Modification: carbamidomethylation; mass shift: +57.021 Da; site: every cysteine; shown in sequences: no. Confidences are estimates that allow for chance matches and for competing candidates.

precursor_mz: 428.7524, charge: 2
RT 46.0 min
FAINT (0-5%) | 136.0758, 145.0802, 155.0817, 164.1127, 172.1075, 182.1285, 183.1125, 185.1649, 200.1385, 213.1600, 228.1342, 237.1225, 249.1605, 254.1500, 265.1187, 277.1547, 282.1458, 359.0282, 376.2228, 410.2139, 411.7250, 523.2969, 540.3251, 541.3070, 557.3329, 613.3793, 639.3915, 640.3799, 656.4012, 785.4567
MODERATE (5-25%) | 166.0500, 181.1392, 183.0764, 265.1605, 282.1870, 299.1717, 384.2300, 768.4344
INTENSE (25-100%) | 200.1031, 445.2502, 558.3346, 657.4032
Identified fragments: 657.4032: y(5) | 558.3346: y(4) | 200.1031: b(2) | 445.2502: y(3) | 183.0764: b(2)-NH3 | 768.4344: y(6)-NH3 | 181.1392: y(1) | 265.1605: y(2)-NH3 | 282.1870: y(2) | 384.2300: y(6)-H2O(2+) | 299.1717: b(3) | 185.1649: VI-CO internal | 136.0758: Imm-Y | 265.1187: YT internal | 213.1600: VI internal | 237.1225: YT-CO internal | 164.1127: y(1)-NH3 | 541.3070: y(4)-NH3 | 640.3799: y(5)-NH3 | 249.1605: IY-CO internal | 639.3915: y(5)-H2O | 172.1075: a(2) | 282.1458: b(3)-NH3 | 200.1385: QV-CO internal | 277.1547: IY internal | 785.4567: y(6) | 540.3251: y(4)-H2O | 376.2228: VIY internal | 228.1342: QV internal
Likeliest peptide: AQVIYTR(+6)
Probability: 0.99
Runners-up: nothing close
PTMs: a heavy SILAC label on R7
Formula: C32[13C]6H63N11O11
Intensity explained: 92%
Bonds covered: 6 of 6
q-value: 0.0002
From protein: Small ribosomal subunit protein eS25 (RPS25, P62851)
Position in protein: 105-111
Organism: Homo sapiens
Precursor neutral mass: 855.490 Da
Stretches of unproven order: none

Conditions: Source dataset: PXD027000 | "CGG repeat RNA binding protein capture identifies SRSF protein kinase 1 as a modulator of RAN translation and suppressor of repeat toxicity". Sample organism: Homo sapiens. Sample details: strain: HEK293T; material: cells; extract: FLAG pull-down of PP7-tagged RNA. Enzymatic digestion was performed using trypsin. Acquisition: HCD on Orbitrap Fusion.